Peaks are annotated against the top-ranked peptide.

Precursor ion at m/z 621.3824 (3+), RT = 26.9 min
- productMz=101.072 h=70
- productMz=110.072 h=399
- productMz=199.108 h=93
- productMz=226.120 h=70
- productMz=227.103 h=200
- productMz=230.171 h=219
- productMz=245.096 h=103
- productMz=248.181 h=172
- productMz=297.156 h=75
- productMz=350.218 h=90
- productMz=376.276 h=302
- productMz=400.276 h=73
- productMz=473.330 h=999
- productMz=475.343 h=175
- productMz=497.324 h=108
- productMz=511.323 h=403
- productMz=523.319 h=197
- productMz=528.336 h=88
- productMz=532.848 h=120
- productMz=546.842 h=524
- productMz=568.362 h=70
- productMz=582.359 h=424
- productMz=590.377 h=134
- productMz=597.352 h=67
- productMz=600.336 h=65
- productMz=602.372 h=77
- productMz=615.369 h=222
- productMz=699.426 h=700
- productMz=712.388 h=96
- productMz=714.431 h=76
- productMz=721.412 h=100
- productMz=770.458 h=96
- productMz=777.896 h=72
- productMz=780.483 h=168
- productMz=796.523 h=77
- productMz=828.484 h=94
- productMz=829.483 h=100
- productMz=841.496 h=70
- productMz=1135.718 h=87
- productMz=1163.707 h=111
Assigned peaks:
| m/z | ion |
|---|---|
| 473.330 | y2 |
| 699.426 | y4 |
| 546.842 | b8++ |
| 582.359 | b9++ |
| 511.323 | b7++ |
| 376.276 | y1 |
| 230.171 | cleaved tag |
| 227.103 | PE internal |
| 1163.707 | b9 |
| 770.458 | y5 |
| 199.108 | TP internal |
| 350.218 | y4++ |
| 1135.718 | a9 |
| 602.372 | y3 |
| 796.523 | b5 |
| 297.156 | PQA internal |
| 226.120 | PQ internal |
| 101.072 | imm. Q |
| 841.496 | y6 |
Best candidate: [TMT6plex]-RPLVTPQAAPEPK[TMT6plex] 0.99
Chemical formula: C79[13C]8H146N20[15N]2O22
Monoisotopic mass: 1861.1191 Da
Precursor error: +3.4 ppm
Bonds covered: 7 of 12
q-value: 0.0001
Protein: Zinc fingers and homeoboxes protein 2 (Zhx2, Q80VX4)
Protein positions: 407-419
Species: Rattus norvegicus
Measured neutral mass: 1861.125 Da
Order not shown by the fragments: R1-T5, P6-Q7
Likely also present: [TMT6plex]-AVQSVNVTHDAAHAQMDVK[TMT6plex] (4+), giving b2 400.276, y2 475.343, b3 528.336, y3 590.377, b4 615.369, y4 721.412, b6 828.484

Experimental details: The sample was sourced from Rattus norvegicus. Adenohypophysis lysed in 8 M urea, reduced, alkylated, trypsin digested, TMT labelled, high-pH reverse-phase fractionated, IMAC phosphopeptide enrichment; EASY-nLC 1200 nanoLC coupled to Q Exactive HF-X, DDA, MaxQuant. Sample details: material: adenohypophysis; multiplexed conditions: negative control and GnRH (gonadorelin) treated. The proteins were cleaved with trypsin. Fragment ions were generated by HCD.